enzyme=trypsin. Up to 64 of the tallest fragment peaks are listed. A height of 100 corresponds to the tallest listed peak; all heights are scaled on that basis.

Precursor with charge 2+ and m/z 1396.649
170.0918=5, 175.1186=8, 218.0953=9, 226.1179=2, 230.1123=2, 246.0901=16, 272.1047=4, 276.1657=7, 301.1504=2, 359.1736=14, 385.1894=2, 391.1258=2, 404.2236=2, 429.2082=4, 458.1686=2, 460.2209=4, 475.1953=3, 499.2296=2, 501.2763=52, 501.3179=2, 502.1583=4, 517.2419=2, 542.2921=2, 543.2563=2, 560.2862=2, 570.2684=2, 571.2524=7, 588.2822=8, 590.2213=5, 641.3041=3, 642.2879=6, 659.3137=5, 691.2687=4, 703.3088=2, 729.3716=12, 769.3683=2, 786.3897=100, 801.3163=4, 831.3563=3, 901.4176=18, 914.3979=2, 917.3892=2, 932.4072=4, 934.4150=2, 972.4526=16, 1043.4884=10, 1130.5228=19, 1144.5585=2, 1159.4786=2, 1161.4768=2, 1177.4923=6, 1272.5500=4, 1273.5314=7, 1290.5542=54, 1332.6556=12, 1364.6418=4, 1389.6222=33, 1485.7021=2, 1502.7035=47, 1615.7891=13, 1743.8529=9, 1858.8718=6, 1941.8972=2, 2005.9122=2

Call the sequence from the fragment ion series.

The precursor appears at m/z 1396.649 with charge 2+; its neutral mass is 2791.283 Da.

The y series is read from the C-terminus and starts from water plus a proton (19.018):
y1 175.1186: +156.1008 = R
y2 276.1657: +101.0471 = T
y3 404.2236: +128.0579 = Q
y4 501.2763: +97.0527 = P
y6 729.3716: +228.0953 = a gap consistent with D + L/I, or E + V, or M + P, or N + N
y7 786.3897: +57.0181 = G
y8 901.4176: +115.0279 = D
y9 972.4526: +71.0350 = A
y10 1043.4884: +71.0358 = A
y11 1130.5228: +87.0344 = S
y12 1290.5542: +160.0314 = C(+57.02)
y13 1389.6222: +99.0680 = V
y14 1502.7035: +113.0813 = L/I
y15 1615.7891: +113.0856 = L/I
y(n) 1743.8529: +128.0638 = a gap consistent with Q, or A + G
y(n) 1858.8718: +115.0189 = D
y(n) 2005.9122: +147.0404 = M(+15.99)
What is left from the last y ion to MH+: 786.38 = an unassigned stretch

Start at 1.007 (a proton) and follow the b series from the N-terminus:
b2 246.0901: +245.0828 = a gap consistent with M + N
b3 359.1736: +113.0835 = L/I
b4 460.2209: +101.0473 = T
b5 517.2419: +57.0210 = G
b6 588.2822: +71.0403 = A
b7 659.3137: +71.0315 = A
b9 934.4150: +275.1013 = a gap consistent with M(+15.99) + Q
b(n) 1177.4923: +243.0773 = a gap consistent with D + Q, or E + N

b 659.3137 plus y 2005.9122 differs from the neutral mass plus two protons by 128.07 = Q

From these steps alone: [gap 245.0828]LTGAAQM(ox)D[gap 128.0638]LLVC(cam)SAADG[gap 228.0953]PQTR. Leu and Ile weigh the same, so both are written L.

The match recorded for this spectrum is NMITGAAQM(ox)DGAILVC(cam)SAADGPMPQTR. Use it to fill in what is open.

245.0828: NM, 245.083 by calculation
128.0638: GA, 128.059 by calculation
228.0953: PM, 228.093 by calculation
Peptide mass: 2791.276 Da (calculated).

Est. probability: 99%
Labelled peaks: y1 at 175.1186, y2 at 276.1657, y3 at 404.2236, y4 at 501.2763, y6 at 729.3716, y7 at 786.3897, y8 at 901.4176, y9 at 972.4526, y10 at 1043.4884, y11 at 1130.5228, y12 at 1290.5542, y13 at 1389.6222, y14 at 1502.7035, y15 at 1615.7891, y17 at 1743.8529, y18 at 1858.8718, y19 at 2005.9122, b2 at 246.0901, b3 at 359.1736, b4 at 460.2209, b5 at 517.2419, b6 at 588.2822, b7 at 659.3137, b9 at 934.4150, b12 at 1177.4923, y19-CH4SO at 1941.8972, b5-H2O at 499.2296, b6-H2O at 570.2684, b6-NH3 at 571.2524, b7-H2O at 641.3041, b7-NH3 at 642.2879, b8-H2O at 769.3683, b9-NH3 at 917.3892, b12-H2O at 1159.4786, b15-NH3 at 1485.7021, a2 at 218.0953, a6 at 560.2862, prec-CH4SO++ at 1364.6418, internal-PQ at 226.1179, internal-QT at 230.1123, internal-TGAA at 301.1504, internal-QM(ox)D at 391.1258